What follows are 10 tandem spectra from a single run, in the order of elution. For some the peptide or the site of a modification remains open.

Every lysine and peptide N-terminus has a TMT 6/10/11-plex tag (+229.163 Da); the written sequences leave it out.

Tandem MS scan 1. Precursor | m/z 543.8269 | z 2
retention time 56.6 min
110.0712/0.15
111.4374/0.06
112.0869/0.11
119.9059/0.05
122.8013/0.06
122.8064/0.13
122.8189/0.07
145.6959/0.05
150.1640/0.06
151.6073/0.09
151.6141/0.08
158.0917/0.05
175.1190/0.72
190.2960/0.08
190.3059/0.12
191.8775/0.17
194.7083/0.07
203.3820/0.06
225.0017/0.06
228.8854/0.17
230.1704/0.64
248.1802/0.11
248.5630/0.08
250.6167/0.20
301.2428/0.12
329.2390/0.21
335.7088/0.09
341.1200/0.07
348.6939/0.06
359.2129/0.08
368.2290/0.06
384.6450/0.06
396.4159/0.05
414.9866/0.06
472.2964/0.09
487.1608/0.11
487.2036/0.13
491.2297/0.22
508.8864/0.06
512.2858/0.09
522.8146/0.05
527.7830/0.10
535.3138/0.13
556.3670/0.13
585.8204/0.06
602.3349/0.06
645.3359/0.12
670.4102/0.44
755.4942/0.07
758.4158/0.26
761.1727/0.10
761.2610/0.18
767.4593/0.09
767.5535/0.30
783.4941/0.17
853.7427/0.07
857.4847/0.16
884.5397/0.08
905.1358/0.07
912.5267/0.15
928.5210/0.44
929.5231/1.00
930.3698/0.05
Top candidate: VINNIER
Confidence: 0.90
Theoretical neutral mass: 1085.6396 Da; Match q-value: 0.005
Assignments:
112.0869 → imm R-NH3
158.0917 → y1-NH3
175.1190 → y1
230.1704 → whole tag
301.2428 → a1
329.2390 → b1
535.3138 → p-NH3^2
556.3670 → b3
645.3359 → y5
670.4102 → b4
755.4942 → a5
758.4158 → y6
783.4941 → b5

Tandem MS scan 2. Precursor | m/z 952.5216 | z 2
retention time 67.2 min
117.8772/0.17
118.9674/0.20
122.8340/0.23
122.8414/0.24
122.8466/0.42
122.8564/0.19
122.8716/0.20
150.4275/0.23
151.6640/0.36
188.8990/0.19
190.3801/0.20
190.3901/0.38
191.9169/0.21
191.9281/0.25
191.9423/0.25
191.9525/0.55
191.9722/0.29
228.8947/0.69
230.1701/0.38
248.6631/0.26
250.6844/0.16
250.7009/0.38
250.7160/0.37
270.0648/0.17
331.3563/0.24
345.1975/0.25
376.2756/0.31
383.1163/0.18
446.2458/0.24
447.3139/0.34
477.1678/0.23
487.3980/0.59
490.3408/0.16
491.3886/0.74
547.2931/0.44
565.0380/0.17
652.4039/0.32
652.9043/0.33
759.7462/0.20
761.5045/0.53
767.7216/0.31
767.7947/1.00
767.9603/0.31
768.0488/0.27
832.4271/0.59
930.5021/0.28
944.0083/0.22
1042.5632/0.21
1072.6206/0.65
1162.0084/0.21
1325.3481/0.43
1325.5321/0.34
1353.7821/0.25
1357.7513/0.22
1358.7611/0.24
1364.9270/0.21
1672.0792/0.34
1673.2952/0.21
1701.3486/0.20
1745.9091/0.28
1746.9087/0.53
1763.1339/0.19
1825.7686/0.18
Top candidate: DTTPSTPGQTELAK
Confidence: 0.80
Not ruled out: anything else, probability 0.20
Assignments:
230.1701 → whole tag
345.1975 → b1
376.2756 → y1
446.2458 → b2
447.3139 → y2
547.2931 → b3
832.4271 → b6
944.0083 → p-NH3^2
1072.6206 → y8
1357.7513 → y11
1358.7611 → y11 iso1

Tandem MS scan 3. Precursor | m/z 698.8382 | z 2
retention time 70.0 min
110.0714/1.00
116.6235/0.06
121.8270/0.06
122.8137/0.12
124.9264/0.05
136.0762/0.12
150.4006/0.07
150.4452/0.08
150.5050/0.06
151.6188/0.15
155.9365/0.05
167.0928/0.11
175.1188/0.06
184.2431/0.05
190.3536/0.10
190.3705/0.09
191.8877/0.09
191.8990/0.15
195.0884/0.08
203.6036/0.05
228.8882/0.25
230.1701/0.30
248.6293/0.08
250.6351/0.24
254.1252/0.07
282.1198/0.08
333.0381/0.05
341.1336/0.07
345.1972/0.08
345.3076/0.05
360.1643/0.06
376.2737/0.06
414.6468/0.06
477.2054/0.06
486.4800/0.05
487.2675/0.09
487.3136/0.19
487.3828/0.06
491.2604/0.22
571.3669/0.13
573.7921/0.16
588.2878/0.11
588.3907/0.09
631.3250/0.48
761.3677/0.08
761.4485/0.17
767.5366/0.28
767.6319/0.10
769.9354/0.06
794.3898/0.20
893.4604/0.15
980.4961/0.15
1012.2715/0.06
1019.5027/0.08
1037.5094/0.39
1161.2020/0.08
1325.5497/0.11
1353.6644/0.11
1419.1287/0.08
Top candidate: ATNDYVSGHFG
Confidence: 0.65
Not ruled out: anything else, probability 0.35
Assignments:
110.0714 → imm H
136.0762 → imm Y
230.1701 → whole tag
282.1198 → int(SGH)
360.1643 → y3
631.3250 → b4
794.3898 → b5
893.4604 → b6
980.4961 → b7
1019.5027 → b8-H2O
1037.5094 → b8

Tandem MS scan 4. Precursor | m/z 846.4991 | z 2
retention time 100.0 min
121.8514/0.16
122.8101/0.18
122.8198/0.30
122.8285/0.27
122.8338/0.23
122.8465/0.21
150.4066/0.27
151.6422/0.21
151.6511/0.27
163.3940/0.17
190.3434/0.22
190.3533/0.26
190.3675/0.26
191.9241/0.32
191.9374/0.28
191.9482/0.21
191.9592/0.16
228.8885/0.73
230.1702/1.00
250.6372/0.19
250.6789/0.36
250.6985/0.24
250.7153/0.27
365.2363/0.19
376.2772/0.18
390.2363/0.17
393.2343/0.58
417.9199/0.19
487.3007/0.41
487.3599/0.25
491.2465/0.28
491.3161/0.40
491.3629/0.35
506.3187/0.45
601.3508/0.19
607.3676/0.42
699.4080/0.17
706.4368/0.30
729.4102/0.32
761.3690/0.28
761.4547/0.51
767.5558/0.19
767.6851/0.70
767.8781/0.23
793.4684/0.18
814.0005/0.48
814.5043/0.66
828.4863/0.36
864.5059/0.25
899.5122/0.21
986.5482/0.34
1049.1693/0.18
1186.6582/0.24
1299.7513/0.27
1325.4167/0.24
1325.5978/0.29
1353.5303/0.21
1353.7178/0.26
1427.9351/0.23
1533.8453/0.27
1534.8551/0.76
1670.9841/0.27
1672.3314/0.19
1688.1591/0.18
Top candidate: no confident match

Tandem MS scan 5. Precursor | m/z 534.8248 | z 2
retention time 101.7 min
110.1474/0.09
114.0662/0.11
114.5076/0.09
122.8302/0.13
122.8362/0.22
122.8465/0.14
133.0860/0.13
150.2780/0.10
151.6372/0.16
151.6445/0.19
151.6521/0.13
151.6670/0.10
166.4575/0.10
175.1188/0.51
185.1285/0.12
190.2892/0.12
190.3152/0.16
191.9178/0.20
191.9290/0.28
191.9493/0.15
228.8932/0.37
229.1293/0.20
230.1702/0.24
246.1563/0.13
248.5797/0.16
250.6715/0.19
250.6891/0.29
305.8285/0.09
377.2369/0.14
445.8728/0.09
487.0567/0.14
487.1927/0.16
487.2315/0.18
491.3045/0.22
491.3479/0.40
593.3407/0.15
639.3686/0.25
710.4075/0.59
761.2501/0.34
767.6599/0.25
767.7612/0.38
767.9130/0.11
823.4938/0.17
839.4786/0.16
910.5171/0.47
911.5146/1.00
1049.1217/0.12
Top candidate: FVYALAR
Confidence: 0.85
Not ruled out: anything else, probability 0.15
Theoretical neutral mass: 1067.6331 Da; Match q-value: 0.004
Assignments:
175.1188 → y1
229.1293 → y2-NH3
230.1702 → whole tag
246.1563 → y2
377.2369 → b1
593.3407 → y5
639.3686 → b3
710.4075 → b4
823.4938 → b5

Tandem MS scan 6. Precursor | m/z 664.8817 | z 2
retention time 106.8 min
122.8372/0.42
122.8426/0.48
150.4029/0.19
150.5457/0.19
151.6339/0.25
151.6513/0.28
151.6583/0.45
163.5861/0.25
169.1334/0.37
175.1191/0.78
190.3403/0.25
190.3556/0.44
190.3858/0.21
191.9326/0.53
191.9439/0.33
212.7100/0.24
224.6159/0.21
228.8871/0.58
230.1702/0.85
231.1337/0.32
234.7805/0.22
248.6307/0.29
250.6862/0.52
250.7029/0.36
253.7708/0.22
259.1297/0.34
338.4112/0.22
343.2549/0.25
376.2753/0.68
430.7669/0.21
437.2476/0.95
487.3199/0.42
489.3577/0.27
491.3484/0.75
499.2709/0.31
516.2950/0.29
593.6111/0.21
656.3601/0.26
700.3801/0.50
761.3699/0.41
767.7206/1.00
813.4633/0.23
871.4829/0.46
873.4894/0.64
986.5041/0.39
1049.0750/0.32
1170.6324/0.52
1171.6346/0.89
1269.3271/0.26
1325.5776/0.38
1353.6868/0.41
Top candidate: LDQNLPMIR
Confidence: 0.80
Not ruled out: anything else, probability 0.20
Assignments:
175.1191 → y1
230.1702 → whole tag
343.2549 → b1
499.2709 → y4-NH3
516.2950 → y4
656.3601 → p-NH3^2
700.3801 → b4
813.4633 → b5
871.4829 → y7
986.5041 → y8

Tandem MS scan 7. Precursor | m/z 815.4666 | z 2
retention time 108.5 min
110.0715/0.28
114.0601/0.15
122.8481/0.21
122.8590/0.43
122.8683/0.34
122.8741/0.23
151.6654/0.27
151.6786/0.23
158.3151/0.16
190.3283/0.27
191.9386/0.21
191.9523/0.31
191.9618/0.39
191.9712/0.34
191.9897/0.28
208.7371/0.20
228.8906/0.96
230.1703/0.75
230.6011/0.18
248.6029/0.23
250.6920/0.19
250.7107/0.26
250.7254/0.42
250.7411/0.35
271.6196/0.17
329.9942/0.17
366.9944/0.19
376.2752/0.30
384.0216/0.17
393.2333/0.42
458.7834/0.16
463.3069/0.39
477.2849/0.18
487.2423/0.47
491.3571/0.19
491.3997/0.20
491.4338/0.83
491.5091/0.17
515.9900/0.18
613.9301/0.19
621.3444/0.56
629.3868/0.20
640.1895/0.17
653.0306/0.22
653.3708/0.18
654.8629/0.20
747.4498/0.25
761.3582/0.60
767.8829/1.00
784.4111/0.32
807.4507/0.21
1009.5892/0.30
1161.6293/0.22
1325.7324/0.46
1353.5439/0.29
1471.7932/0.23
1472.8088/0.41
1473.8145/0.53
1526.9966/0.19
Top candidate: YIDYVNGISK
Confidence: 0.85
Not ruled out: anything else, probability 0.15
Theoretical neutral mass: 1628.9180 Da; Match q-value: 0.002
Assignments:
230.1703 → whole tag
376.2752 → y1
393.2333 → b1
463.3069 → y2
621.3444 → b3
747.4498 → y5
784.4111 → b4
1009.5892 → y7

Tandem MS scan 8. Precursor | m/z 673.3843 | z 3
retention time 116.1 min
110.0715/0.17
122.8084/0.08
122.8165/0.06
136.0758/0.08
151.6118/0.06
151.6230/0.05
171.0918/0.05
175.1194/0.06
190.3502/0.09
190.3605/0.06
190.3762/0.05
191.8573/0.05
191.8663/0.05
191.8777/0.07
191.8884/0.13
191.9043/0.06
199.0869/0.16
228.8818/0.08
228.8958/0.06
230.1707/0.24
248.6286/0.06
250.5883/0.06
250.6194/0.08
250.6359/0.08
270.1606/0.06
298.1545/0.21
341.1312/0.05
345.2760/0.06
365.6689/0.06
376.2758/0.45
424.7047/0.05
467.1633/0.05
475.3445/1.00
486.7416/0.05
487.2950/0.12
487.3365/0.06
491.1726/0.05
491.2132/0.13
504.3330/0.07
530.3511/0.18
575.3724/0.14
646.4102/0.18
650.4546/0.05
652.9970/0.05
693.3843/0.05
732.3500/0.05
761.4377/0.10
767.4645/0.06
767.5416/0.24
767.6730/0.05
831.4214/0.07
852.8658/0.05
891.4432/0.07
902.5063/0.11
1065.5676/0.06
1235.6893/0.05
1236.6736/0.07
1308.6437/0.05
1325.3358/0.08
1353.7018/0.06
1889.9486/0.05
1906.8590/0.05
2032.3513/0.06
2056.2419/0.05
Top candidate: IETTVEYIGHAAGAK
Confidence: 0.95
Theoretical neutral mass: 2017.1250 Da; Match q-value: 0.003
Assignments:
110.0715 → imm H
136.0758 → imm Y
230.1707 → whole tag
376.2758 → y1
504.3330 → y3
575.3724 → y4
646.4102 → y5
902.5063 → b6
1065.5676 → b7

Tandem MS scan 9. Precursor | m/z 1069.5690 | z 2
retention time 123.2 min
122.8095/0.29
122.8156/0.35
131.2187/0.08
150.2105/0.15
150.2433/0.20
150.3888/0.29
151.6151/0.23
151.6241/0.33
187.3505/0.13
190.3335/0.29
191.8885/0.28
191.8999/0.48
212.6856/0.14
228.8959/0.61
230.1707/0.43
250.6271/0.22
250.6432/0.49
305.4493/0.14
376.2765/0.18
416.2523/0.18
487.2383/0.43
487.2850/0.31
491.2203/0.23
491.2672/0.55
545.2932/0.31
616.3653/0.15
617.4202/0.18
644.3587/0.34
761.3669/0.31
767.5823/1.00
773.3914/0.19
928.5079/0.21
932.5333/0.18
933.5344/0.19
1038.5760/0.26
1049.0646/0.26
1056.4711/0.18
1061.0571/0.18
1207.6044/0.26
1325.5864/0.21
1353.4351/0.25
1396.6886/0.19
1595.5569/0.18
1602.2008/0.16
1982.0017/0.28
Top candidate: WEVVNAYDGEEGLAK
Confidence: 0.85
Not ruled out: anything else, probability 0.15
Theoretical neutral mass: 2137.1097 Da; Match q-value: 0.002
Assignments:
230.1707 → whole tag
376.2765 → y1
416.2523 → b1
545.2932 → b2
616.3653 → a3
617.4202 → y4
644.3587 → b3
928.5079 → b6
932.5333 → y7
933.5344 → y7 iso1
1061.0571 → p-NH3^2

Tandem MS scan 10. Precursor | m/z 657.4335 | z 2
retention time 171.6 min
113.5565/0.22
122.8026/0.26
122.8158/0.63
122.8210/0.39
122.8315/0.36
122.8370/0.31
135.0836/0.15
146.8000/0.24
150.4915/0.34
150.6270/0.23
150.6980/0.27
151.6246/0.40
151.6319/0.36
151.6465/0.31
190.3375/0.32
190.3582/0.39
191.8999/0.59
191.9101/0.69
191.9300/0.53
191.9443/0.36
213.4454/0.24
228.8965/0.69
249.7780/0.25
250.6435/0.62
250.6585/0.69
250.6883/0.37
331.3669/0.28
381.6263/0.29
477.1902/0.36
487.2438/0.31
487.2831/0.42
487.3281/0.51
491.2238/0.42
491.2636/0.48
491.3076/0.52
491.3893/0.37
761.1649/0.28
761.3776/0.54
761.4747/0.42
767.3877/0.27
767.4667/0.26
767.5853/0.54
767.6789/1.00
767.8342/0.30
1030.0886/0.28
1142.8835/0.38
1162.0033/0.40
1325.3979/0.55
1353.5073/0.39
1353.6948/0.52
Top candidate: unidentified

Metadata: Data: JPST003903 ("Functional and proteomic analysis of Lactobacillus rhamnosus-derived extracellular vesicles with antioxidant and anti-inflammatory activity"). Sample from Lacticaseibacillus rhamnosus. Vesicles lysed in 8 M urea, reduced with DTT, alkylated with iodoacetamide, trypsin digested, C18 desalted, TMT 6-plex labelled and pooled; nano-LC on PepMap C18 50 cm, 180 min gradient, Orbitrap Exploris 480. Recorded for this sample: strain: BS-Pro-8 (KCTC 15876BP); material: bacterial vesicles (extracellular vesicles and cell-derived vesicles, pooled); method: TMT 6-plex, nano-LC C18, Orbitrap Exploris 480; tmt channels: extracellular vesicles and cell-derived vesicles. Protease used: trypsin. Fragmentation by HCD.